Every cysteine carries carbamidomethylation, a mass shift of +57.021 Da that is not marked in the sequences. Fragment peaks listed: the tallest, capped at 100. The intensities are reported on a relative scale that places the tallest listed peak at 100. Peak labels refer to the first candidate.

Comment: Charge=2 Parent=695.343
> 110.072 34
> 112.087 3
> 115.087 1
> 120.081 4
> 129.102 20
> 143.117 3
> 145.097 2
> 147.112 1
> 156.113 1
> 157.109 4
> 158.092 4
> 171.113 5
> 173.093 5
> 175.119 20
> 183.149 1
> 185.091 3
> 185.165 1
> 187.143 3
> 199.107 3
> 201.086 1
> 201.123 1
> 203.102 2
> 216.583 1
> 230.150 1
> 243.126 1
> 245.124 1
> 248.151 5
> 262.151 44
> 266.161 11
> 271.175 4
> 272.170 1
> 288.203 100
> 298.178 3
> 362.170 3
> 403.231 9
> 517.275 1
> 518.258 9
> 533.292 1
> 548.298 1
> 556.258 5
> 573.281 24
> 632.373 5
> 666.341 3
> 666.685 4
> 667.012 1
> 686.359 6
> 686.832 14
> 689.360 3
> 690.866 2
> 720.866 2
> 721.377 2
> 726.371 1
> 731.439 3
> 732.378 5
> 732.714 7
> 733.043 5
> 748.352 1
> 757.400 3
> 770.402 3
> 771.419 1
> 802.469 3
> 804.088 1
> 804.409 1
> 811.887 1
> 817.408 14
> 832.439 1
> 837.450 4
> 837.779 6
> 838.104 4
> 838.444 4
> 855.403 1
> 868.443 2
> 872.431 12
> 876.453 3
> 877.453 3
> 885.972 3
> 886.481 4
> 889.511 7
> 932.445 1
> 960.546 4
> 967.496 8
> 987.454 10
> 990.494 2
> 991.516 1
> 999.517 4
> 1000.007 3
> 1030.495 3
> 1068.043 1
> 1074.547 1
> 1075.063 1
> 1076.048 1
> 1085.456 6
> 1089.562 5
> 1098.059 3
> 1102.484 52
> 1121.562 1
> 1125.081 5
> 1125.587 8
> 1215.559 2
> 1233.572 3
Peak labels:
y1 +R	175.119
y2 +L	288.203
y3 +D	403.231
y4 +D	518.258
y7 +LAD	817.408
y8 +D	932.445
y11 +MVA	1233.572
b5	573.281
b6 +L	686.359
b7 +A	757.400
b8 +D	872.431
b9 +D	987.454
b10 +D	1102.484
b11 +L	1215.559
y1-H2O	157.109
y1-NH3	158.092
y2-NH3	271.175
b5-NH3	556.258
b8-NH3	855.403
b10-NH3	1085.456
p-NH3^2+	686.832
int(VA-CO)	143.117
int(VA)	171.113
imm R-NH3	112.087
ID: RMVADLADDDLR [99%]
Chemical formula: C56H96N18O21S
Monoisotopic mass: 1388.6718 Da
Cleavages seen: 9 of 11
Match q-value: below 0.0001
Source protein: Pyruvate dehydrogenase E1 component (aceE, Q0RFQ0)
Residues: 366-377
Species: Frankia alni
Order taken from the database: M2-A4
Another precursor seems to contribute: TAEEASAVVTSAVR (2+), giving b2 173.093, y6 632.373, y7 731.439, y9 889.511, y10 960.546

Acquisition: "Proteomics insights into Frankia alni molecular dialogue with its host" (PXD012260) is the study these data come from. The sample is from Frankia alni ACN14a. Conditions of this sample: strain: ACN14a. The proteins underwent trypsin digestion. Tandem mass spectra were obtained on Q Exactive.